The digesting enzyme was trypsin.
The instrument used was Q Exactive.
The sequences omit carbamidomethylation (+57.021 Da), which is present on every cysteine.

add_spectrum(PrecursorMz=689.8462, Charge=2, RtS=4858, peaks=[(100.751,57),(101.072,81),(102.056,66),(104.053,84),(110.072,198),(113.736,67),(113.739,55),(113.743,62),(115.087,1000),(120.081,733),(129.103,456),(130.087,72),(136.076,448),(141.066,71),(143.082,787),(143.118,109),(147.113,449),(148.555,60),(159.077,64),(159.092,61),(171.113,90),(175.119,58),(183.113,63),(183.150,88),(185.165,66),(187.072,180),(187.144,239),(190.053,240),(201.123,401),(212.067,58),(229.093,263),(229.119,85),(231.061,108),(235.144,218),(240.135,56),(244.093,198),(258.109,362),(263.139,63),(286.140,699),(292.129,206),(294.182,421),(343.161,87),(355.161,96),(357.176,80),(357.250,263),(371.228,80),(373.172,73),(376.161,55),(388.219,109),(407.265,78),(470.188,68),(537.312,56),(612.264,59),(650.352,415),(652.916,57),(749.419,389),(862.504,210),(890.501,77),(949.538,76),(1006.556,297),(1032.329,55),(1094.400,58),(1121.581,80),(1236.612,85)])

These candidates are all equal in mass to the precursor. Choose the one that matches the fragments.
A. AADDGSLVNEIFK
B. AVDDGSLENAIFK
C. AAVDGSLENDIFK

Chosen: A (AADDGSLVNEIFK).

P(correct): 0.99
Annotation:
ion	m/z
a2	115.087
b2	143.082
imm(F)	120.081
y1-H2O	129.103
y1	147.113
y2	294.182
y5	650.352
int SL	201.123
y6	749.419
b3	258.109
y9	1006.556
y7	862.504
int NE	244.093
int AD	187.072
int DD	231.061
int VNE	343.161
y11	1236.612
int NEI	357.176
y10	1121.581
y3	407.265
y8	949.538
int DGSL	373.172
y1-NH3	130.087
imm(E)	102.056
int AD-CO	159.077
int SL-H2O	183.113
b7-H2O	612.264